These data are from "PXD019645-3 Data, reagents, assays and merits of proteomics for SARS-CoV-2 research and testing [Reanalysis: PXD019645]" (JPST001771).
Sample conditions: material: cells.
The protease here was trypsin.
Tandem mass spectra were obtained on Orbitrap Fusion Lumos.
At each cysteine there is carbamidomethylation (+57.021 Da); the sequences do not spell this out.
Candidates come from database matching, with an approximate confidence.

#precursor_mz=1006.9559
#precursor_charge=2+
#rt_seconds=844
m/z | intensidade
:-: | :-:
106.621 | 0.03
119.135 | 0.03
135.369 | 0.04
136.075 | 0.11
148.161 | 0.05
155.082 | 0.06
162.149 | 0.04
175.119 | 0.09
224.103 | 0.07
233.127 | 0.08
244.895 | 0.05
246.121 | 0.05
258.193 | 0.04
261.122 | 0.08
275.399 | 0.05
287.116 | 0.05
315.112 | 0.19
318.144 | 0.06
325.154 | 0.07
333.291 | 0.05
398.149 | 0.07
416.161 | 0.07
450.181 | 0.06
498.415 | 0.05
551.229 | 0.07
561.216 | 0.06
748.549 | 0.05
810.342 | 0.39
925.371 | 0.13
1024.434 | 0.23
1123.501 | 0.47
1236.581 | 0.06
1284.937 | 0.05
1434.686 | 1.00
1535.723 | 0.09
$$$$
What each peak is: 1434.686 y12, 1123.501 y9, 810.342 y6, 1024.434 y8, 315.112 internal PGC, 925.371 y7, 136.075 imm(Y), 175.119 y1, 1535.723 y13, 261.122 b2, 233.127 a2, 416.161 internal PGCT, 561.216 b5-H2O, 318.144 b3, 155.082 internal PG, 1236.581 y10
Suggested sequence: YPGCTPTIVVDAMCCLR 0.99
Modifications: only the fixed ones
Molecular formula: C84H137N23O26S4
Calculated mass: 2011.8988 Da
Precursor error: -0.8 ppm
Explained intensity: 76%
Bonds covered: 10 of 16
Observed mass: 2011.897 Da